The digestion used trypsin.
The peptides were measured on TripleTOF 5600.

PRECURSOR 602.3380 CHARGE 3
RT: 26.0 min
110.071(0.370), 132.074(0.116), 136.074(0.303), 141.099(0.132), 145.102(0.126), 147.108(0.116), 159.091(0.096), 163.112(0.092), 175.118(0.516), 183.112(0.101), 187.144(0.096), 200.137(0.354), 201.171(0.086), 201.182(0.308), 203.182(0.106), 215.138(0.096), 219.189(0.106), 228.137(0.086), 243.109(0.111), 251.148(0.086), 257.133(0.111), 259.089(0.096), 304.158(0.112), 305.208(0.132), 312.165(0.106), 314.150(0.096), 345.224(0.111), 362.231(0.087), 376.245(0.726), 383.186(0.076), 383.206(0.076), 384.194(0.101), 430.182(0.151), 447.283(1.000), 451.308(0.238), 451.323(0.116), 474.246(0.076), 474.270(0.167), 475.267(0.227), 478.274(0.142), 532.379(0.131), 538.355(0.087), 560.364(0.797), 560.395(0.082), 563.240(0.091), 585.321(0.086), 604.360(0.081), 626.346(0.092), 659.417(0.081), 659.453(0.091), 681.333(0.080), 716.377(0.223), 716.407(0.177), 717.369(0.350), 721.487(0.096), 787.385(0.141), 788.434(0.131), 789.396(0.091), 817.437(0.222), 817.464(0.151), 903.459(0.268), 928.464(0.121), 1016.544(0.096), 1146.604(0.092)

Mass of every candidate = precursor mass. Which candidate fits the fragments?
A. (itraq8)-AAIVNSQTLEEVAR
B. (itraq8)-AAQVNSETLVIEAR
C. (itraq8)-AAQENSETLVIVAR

A, which is (itraq8)-AAIVNSQTLEEVAR. Matches among the b and y ions: 8 for A, 3 for B and 4 for C.

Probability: 0.99
Fragment assignments: [(175.118, "y1"), (345.224, "y3"), (376.245, "b1"), (447.283, "b2"), (474.270, "y4"), (532.379, "a3"), (560.364, "b3"), (716.407, "y6"), (817.437, "y7"), (928.464, "y8-NH3")]